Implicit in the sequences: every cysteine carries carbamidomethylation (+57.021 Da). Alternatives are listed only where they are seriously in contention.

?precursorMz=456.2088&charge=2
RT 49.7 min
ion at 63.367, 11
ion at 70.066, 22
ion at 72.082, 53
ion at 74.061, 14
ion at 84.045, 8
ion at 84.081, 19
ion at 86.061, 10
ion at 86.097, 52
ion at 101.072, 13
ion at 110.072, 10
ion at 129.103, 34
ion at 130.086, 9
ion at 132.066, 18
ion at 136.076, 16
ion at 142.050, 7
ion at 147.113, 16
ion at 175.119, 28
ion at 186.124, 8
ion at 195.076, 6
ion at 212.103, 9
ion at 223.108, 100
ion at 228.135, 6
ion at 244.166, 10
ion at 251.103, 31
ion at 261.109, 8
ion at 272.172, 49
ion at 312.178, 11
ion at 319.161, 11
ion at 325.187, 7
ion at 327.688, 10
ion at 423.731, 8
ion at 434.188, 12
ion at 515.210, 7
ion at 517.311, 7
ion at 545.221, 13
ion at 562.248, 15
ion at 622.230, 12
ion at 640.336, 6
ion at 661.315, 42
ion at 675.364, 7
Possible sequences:
* SYVQDGN[Deamidated]K (confident)
Modified residues: deamidation on N7
Formula: C38H58N10O16
Theoretical neutral mass: 910.4032 Da
Precursor error: -0.2 ppm
Observed mass: 910.403 Da
Order not shown by the fragments: S1-Y2, G6-N7
Explained peaks:
ion at 63.367, 11 ?
ion at 70.066, 22 ?
ion at 72.082, 53 V immonium
ion at 74.061, 14 ?
ion at 84.045, 8 Q-NH3 immonium
ion at 84.081, 19 K-NH3 immonium
ion at 86.061, 10 ?
ion at 86.097, 52 ?
ion at 101.072, 13 Q immonium
ion at 110.072, 10 ?
ion at 129.103, 34 y1-H2O
ion at 130.086, 9 y1-NH3
ion at 132.066, 18 ?
ion at 136.076, 16 Y immonium
ion at 142.050, 7 ?
ion at 147.113, 16 y1
ion at 175.119, 28 ?
ion at 186.124, 8 ?
ion at 195.076, 6 ?
ion at 212.103, 9 ?
ion at 223.108, 100 a2
ion at 228.135, 6 VQ internal
ion at 244.166, 10 ?
ion at 251.103, 31 b2
ion at 261.109, 8 ?
ion at 272.172, 49 ?
ion at 312.178, 11 ?
ion at 319.161, 11 y3
ion at 325.187, 7 ?
ion at 327.688, 10 ?
ion at 423.731, 8 ?
ion at 434.188, 12 y4
ion at 515.210, 7 ?
ion at 517.311, 7 ?
ion at 545.221, 13 y5-NH3
ion at 562.248, 15 y5
ion at 622.230, 12 ?
ion at 640.336, 6 ?
ion at 661.315, 42 y6
ion at 675.364, 7 ?

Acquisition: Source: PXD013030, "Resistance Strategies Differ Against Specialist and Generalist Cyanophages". Recorded for this sample: organism: Synechococcus; treatment: cyanophage infection. Digestion was done with trypsin. The instrument was Q Exactive, and the fragmentation method was HCD.